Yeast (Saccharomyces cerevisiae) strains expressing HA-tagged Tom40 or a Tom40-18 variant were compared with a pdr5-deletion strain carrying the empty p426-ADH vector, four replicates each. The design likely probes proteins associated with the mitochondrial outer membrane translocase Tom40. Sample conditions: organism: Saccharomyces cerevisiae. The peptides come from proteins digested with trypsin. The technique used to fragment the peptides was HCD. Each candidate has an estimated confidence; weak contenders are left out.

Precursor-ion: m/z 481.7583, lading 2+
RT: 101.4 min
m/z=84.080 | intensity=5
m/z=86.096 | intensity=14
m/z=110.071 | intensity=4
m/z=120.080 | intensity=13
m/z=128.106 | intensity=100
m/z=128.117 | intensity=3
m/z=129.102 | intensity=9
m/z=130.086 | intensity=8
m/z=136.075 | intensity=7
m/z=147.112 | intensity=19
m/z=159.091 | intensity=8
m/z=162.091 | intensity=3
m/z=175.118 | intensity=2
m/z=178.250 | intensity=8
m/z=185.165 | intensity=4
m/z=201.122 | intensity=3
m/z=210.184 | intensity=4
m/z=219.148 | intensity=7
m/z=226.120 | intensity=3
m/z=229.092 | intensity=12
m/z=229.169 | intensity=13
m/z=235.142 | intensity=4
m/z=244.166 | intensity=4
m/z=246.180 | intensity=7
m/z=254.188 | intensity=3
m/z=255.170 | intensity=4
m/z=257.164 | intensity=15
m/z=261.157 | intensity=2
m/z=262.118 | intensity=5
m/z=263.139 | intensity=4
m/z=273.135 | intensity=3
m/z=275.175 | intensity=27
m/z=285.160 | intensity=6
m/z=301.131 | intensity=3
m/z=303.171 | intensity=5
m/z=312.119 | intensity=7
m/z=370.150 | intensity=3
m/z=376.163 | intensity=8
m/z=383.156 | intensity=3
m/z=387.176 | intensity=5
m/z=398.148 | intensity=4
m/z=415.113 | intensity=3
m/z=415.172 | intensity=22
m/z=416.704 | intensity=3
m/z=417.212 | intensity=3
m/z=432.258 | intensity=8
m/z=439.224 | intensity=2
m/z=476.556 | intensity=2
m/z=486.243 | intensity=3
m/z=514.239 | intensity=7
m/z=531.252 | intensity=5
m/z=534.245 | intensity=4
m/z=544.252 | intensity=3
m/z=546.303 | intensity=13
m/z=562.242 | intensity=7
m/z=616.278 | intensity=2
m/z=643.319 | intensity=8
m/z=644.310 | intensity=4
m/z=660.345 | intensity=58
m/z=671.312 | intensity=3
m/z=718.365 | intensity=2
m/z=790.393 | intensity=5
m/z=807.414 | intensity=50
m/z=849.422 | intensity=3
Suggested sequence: [+42.0106]-LFNNWVK
Confidence: high
Could also be: none found
Chemical formula: C47H67N11O11
Calculated mass: 961.5022 Da
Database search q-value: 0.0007
Residues the ladder does not order: none
Interpreted peaks: K-NH3 immonium 84.080, L/I immonium 86.096, F immonium 120.080, a_1 128.106, y_1-H2O 129.102, y_1-NH3 130.086, y_1 147.112, W immonium 159.091, internal NN 229.092, y_2 246.180, internal FN 262.118, internal NW-CO 273.135, a_2 275.175, b_2-H2O 285.160, internal NW 301.131, b_2 303.171, internal FNN 376.163, internal NNW 415.172, b_3 417.212, y_3 432.258, internal NNWV 514.239, b_4 531.252, y_4 546.303, internal FNNW 562.242, y_5-NH3 643.319, y_5 660.345, y_6-NH3 790.393, y_6 807.414